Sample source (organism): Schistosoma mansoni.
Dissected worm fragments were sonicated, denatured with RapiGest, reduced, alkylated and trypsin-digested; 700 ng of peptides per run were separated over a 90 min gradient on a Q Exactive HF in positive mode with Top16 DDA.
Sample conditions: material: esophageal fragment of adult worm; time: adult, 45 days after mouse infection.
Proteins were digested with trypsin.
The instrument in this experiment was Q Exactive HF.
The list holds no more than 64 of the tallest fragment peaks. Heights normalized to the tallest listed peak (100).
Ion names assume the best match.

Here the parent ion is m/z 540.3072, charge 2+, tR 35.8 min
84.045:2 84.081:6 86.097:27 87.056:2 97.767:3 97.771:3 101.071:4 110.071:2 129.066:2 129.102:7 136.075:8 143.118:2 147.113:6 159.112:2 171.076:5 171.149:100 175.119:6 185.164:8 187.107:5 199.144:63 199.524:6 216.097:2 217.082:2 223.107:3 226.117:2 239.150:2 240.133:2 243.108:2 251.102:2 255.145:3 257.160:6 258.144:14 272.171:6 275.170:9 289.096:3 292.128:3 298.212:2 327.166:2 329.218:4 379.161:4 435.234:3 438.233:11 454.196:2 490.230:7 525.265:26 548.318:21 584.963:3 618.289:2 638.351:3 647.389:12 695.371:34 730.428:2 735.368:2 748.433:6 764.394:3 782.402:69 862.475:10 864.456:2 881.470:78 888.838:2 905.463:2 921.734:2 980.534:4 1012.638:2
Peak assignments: 147.113 [y1 +K], 275.170 [y2 +Q], 438.233 [y3 +Y], 525.265 [y4 +S], 638.351 [y5 +I], 695.371 [y6 +G], 782.402 [y7 +S], 881.470 [y8 +V], 980.534 [y9 +V], 199.144 [b2 +VV], 298.212 [b3 +V], 129.102 [y1-H2O], 257.160 [y2-H2O], 258.144 [y2-NH3], 764.394 [y7-H2O], 171.149 [a2], 159.112 [internal-VS-CO], 187.107 [internal-VS], 223.107 [internal-SY-CO], 251.102 [internal-SY], 292.128 [internal-YQ], 379.161 [internal-SYQ], 84.045 [imm Q-NH3], 84.081 [imm K-NH3], 86.097 [imm L/I], 101.071 [imm Q], 136.075 [imm Y]
Potential peptides:
#1 VVVSGISYQK - 99%
Formula: C49H82N12O15
Precursor error: -2.2 ppm
Cleavages seen: 9 of 9
Protein: Major egg antigen (A0A5K4F2D7)
Position in protein: 298-307
Observed mass: 1078.600 Da